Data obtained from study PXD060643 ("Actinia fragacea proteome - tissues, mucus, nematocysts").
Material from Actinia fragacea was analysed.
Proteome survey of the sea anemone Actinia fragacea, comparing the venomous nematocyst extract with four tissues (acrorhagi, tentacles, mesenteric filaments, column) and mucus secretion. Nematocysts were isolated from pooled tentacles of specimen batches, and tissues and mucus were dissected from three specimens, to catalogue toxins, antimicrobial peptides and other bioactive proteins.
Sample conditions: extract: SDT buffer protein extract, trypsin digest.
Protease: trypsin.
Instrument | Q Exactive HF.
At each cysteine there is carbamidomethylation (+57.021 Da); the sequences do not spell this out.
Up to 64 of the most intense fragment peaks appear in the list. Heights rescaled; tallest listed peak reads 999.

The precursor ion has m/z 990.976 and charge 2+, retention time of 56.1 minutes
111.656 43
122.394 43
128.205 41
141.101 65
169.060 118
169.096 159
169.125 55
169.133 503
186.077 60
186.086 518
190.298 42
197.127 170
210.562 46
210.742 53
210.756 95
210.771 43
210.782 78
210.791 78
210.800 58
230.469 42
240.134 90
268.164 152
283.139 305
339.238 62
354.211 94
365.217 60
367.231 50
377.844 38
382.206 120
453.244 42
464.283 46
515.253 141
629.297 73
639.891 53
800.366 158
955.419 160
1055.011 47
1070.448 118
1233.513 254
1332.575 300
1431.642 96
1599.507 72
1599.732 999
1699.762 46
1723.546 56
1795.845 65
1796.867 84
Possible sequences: {"GQPVPAVVYDYYNPENR": "99%"}
Modified residues: none; Elemental formula: C90H129N23O28; Calculated mass: 1979.9377 Da; Share of listed intensity explained: 78%; Source protein: CD109 antigen (LOC116299474, A0A6P8I7L3); Stretches of unproven order: G1-Q2, P5-A6, P14-R17
Peak labels: 515.253 -> y(4)+; 629.297 -> y(5)+; 955.419 -> y(7)+; 1070.448 -> y(8)+; 1233.513 -> y(9)+; 1332.575 -> y(10)+; 1431.642 -> y(11)+; 1599.732 -> y(13)+; 800.366 -> y(13)++; 1795.845 -> y(15)+; 186.086 -> b(2)+; 283.139 -> b(3)+; 382.206 -> b(4)+; 169.060 -> b(2)-NH3+; 354.211 -> a(4)+; 141.101 -> internal PA-CO; 169.096 -> internal PA; 169.133 -> internal PV-CO; 197.127 -> internal PV; 268.164 -> internal VPA; 365.217 -> internal PVPA; 367.231 -> internal VPAV; 464.283 -> internal PVPAV